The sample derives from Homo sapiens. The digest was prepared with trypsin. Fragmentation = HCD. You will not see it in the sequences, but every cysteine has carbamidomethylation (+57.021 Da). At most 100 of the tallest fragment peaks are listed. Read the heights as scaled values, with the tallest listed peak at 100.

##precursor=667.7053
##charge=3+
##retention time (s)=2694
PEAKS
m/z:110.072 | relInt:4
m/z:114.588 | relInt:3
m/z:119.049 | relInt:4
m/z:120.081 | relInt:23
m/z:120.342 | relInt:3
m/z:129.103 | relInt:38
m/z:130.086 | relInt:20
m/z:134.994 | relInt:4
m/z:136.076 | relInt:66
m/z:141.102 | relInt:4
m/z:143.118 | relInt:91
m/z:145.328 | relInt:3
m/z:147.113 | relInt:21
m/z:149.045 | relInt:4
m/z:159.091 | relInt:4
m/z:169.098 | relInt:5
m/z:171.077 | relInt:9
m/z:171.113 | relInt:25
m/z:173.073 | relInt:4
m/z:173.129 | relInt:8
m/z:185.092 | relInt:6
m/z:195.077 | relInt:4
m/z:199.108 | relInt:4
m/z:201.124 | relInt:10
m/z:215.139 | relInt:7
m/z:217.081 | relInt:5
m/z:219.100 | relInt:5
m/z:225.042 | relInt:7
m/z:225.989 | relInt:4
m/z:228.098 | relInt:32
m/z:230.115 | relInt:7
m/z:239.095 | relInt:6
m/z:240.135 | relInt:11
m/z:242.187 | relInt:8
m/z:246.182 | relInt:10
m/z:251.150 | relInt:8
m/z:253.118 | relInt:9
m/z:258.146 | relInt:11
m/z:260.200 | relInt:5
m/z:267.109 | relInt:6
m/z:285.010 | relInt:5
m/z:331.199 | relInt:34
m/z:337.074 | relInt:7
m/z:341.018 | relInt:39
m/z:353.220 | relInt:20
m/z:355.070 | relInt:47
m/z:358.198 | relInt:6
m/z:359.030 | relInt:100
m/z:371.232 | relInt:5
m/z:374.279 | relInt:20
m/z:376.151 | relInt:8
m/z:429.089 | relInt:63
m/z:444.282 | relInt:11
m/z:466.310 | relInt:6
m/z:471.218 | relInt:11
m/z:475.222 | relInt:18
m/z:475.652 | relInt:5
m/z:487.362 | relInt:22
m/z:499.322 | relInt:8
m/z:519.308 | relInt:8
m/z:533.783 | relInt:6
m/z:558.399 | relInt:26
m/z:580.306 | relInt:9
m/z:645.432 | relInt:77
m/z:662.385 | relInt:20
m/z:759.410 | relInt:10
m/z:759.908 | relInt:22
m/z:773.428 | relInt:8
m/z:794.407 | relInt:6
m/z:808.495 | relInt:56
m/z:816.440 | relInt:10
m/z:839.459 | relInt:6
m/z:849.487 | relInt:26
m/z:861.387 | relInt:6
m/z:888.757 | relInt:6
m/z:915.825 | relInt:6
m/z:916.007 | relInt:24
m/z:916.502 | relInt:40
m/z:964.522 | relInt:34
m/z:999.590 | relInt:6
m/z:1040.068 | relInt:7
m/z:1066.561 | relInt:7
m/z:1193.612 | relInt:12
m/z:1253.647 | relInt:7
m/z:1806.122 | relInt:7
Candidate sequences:
  GISLLHEVDTQYSALKVK: high
Protein's organism: Homo sapiens
Peak labels:
- 143.12: a2
- 645.43: y6
- 136.08: immonium Y
- 808.50: y7
- 916.50: y16++ M+1
- 129.10: y1-H2O
- 964.52: b9
- 849.49: b8
- 558.40: y5
- 171.11: b2
- 916.01: y16++
- 487.36: y4
- 147.11: y1
- 353.22: b4-H2O
- 374.28: y3
- 130.09: y1-NH3
- 1193.61: b11
- 258.15: b3
- 240.14: b3-H2O
- 201.12: int(IS)
- 246.18: y2
- 759.41: y13++
- 251.15: int(LH)
- 173.13: int(IS-CO)
- 242.19: int(LK)
- 519.31: y9++
- 230.12: int(TQ)
- 267.11: int(HE)
- 466.31: b5-H2O
- 217.08: int(DT)
- 371.23: b4
- 110.07: immonium H